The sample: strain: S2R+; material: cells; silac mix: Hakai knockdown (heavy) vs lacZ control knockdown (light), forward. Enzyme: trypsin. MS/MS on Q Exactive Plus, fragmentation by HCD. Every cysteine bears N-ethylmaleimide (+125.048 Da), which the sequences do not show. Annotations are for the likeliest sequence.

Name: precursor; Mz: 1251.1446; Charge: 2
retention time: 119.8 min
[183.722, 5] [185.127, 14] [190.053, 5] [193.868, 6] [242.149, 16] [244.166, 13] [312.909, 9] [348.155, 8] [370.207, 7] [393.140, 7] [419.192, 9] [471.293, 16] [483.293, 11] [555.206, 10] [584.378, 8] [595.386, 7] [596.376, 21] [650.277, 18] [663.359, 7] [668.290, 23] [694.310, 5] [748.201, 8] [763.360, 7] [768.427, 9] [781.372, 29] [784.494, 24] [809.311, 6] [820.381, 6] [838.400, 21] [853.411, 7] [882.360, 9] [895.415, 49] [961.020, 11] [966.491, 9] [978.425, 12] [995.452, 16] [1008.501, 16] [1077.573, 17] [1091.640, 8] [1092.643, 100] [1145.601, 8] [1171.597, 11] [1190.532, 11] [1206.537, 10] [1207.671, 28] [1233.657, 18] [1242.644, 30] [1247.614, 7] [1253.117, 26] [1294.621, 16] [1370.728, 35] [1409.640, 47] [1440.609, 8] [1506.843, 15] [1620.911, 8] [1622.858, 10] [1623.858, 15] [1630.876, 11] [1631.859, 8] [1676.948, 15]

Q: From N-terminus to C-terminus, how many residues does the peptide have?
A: Peptide length = 22 residues.

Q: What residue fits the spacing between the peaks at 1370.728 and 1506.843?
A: The separation is 136.115, consistent with lysine (K) with a heavy SILAC label at residue mass 136.109.

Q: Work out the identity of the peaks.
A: {"y10": 1092.64, "b12": 1409.64, "y12": 1370.73, "p-17^2+": 1242.64, "y11": 1207.67, "y5": 596.38, "y19^2+": 1077.57, "b11": 1294.62, "y2": 242.15, "b9": 995.45, "y13": 1506.84, "y15": 1676.95, "y1": 185.13, "b9-17": 978.43, "y4": 483.29, "b8": 882.36, "b4": 419.19, "b3": 348.16, "y3": 370.21}

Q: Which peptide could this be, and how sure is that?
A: AFEAYNEGLK(+8)YDPTNAILLQGR(+10), probability 99%

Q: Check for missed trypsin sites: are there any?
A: Missed cleavages: none.

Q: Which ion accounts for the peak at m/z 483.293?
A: Peak m/z 483.293 -> y4: the last 4 residues (LQGR), charge 1+.